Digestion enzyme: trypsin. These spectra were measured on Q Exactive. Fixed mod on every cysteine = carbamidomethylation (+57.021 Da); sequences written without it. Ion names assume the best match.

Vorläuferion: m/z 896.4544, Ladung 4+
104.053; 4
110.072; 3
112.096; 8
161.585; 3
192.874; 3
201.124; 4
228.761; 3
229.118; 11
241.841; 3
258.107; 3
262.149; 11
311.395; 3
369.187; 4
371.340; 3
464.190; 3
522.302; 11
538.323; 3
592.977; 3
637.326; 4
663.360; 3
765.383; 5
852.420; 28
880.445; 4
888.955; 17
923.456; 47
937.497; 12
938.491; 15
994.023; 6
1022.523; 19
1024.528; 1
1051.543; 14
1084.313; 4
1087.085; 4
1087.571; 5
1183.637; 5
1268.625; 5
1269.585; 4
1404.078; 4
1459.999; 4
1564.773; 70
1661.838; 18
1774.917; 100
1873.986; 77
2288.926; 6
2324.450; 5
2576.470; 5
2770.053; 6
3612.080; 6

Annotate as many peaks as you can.
Imm-M (104.053) | Imm-H (110.072) | internal-IS (201.124) | internal-DI (229.118) | internal-AGE (258.107) | y2+ (262.149) | b3+ (369.187) | y4+ (522.302) | internal-PLVID (538.323) | y5+ (637.326) | y6+ (765.383) | y7+ (852.420) | y8+ (923.456) | b17++ (937.497) | b18++ (994.023) | y9+ (1022.523) | b19++ (1051.543) | b20++ (1087.085) | b11+ (1183.637) | b14+ (1564.773) | b15+ (1661.838) | b16+ (1774.917) | b17+ (1873.986)

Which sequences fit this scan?
RPDILLFAGEAHEDPLVIDAAADMVASQDFISR [high, 99%]

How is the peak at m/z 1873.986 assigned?
The ion b17+ gives the peak at m/z 1873.986; it corresponds to the first 17 residues (RPDILLFAGEAHEDPLV), charge 1+.

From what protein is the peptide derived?
Lipoprotein (TPE_2481, S6A1W7, Treponema pedis), residues 127 to 159.